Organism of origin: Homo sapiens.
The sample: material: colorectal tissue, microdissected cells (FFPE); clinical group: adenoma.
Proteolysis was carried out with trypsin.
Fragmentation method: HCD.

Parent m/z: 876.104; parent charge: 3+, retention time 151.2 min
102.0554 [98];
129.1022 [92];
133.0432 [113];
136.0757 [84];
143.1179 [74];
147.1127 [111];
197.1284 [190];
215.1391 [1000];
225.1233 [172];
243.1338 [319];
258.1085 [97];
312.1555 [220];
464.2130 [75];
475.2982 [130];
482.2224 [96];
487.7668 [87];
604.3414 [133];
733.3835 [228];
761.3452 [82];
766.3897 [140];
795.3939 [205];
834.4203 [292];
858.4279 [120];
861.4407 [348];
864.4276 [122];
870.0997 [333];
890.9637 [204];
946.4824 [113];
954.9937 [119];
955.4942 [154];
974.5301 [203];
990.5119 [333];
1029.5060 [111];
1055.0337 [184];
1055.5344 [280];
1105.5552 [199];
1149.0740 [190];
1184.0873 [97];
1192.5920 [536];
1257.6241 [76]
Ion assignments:
* 147.11 = y1 +K
* 475.30 = y4 +TRA
* 604.34 = y5 +E
* 733.38 = y6 +E
* 861.44 = y7 +Q
* 974.53 = y8 +L
* 487.77 = y8²⁺
* 834.42 = y14²⁺
* 890.96 = y15²⁺ +L
* 954.99 = y16²⁺ +Q
* 990.51 = y17²⁺ +A
* 1055.03 = y18²⁺ +E
* 1105.56 = y19²⁺ +T
* 1149.07 = y20²⁺ +S
* 1192.59 = y21²⁺ +S
* 795.39 = y21³⁺
* 243.13 = b2 +EL
* 129.10 = y1-H2O
* 946.48 = y16-NH3²⁺
* 225.12 = b2-H2O
* 312.16 = b3-H2O
* 761.35 = b14-H2O²⁺
* 102.06 = a1
* 215.14 = a2
* 870.10 = p-H2O³⁺
* 258.11 = internal QE
* 955.49 = y16²⁺ isotope
* 1055.53 = y18²⁺ isotope
Candidates:
  ELSSTEAQLHDAQELLQEETRAK: firm, 99%
Modified residues: none
Chemical formula: C109H180N32O43
Cleavages seen: 14 of 22
Source protein: Myosin-14 (MYH14, Q7Z406)
Residues: 1326-1348
Species: Homo sapiens